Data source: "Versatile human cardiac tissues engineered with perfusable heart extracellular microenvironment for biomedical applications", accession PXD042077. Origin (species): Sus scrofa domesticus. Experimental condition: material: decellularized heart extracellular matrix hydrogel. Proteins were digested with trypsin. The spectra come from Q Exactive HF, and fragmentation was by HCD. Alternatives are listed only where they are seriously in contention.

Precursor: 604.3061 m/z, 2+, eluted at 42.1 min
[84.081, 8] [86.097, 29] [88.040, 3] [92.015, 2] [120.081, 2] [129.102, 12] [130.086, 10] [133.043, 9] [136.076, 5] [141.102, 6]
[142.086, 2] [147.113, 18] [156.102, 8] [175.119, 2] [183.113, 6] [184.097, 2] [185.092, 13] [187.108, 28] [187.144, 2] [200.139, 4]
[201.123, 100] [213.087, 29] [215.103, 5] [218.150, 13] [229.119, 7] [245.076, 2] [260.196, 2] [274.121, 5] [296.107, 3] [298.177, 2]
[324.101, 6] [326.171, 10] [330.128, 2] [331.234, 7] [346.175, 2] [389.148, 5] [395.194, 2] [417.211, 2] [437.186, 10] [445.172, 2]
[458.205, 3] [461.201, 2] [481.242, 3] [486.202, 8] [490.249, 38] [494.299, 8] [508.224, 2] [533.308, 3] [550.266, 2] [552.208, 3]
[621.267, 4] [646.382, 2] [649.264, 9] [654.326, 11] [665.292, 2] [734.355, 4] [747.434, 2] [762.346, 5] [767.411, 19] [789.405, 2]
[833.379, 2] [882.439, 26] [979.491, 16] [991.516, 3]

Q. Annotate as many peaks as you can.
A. 147.11 y1 +K, 218.15 y2 +A, 331.23 y3 +L, 494.30 y4 +Y, 654.33 y5 +C(cam), 767.41 y6 +L, 882.44 y7 +D, 979.49 y8 +P, 490.25 y8^2+, 229.12 b2 +DI, 326.17 b3 +P, 129.10 y1-H2O, 130.09 y1-NH3, 200.14 y2-H2O, 481.24 y8-H2O^2+, 88.04 a1, 201.12 a2, 298.18 a3, 185.09 int PD-CO, 213.09 int PD, 274.12 int LC(cam), 296.11 int C(cam)Y-CO, 324.10 int C(cam)Y, 389.15 int DLC(cam), 437.19 int LC(cam)Y, 486.20 int PDLC(cam), 508.22 int C(cam)YLA, 550.27 int LC(cam)YL, 552.21 int DLC(cam)Y, 649.26 int PDLC(cam)Y, 762.35 int PDLC(cam)YL, 84.08 K-NH3 immonium, 86.10 L/I immonium, 133.04 C(cam) immonium, 136.08 Y immonium

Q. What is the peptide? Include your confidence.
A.
1. DIPDLC(cam)YLAK (confidence 99%)

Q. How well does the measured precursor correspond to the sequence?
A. The expected m/z is 604.3050, making the error +1.8 ppm.